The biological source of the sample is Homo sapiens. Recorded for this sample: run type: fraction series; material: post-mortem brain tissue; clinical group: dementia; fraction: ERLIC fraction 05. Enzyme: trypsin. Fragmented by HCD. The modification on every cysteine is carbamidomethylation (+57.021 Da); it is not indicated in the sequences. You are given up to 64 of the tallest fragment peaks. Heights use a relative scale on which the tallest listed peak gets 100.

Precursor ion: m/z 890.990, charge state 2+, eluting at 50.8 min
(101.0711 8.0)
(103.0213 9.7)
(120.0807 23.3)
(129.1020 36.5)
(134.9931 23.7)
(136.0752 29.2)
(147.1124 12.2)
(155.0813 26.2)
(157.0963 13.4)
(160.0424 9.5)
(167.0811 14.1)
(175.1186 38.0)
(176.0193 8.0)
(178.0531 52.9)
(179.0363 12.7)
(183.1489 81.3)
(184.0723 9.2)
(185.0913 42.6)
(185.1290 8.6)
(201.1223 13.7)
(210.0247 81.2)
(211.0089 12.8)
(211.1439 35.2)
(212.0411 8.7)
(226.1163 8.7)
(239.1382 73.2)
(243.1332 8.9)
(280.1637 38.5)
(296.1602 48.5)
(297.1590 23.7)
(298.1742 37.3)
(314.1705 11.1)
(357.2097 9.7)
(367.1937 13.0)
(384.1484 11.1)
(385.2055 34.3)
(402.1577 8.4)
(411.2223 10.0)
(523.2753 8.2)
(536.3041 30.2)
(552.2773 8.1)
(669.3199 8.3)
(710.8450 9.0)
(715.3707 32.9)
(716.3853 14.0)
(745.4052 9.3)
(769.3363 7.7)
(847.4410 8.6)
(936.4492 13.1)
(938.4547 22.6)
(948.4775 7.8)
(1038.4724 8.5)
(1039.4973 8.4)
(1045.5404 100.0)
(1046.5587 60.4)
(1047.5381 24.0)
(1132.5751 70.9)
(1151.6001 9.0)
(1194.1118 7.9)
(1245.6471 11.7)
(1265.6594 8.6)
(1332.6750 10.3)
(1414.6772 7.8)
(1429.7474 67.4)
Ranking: {"[+42.0106]-VPLPSLSPTMQAGTIAR": "fairly high"}
PTMs: acetylation on the N-terminus
Chemical formula: C78H133N21O24S
Theoretical neutral mass: 1779.9553 Da
Cleavages seen: 9 of 16
From protein: Dihydrolipoyllysine-residue acetyltransferase component of pyruvate dehydrogenase complex, mitochondrial (DLAT, P10515)
Species: Homo sapiens
Measured neutral mass: 1779.965 Da
Fragment ions: {"y1": 175.1186, "y8": 847.4410, "y9": 948.4775, "y10": 1045.5404, "y10(2+)": 523.2753, "y11": 1132.5751, "y12": 1245.6471, "y13": 1332.6750, "y14": 1429.7474, "y14(2+)": 715.3707, "b2": 239.1382, "b5": 536.3041, "b10-H2O": 1047.5381, "a2": 211.1439, "int. LPS-H2O": 280.1637, "int. LPS": 298.1742, "int. PSLS": 385.2055, "Imm-Q": 101.0711}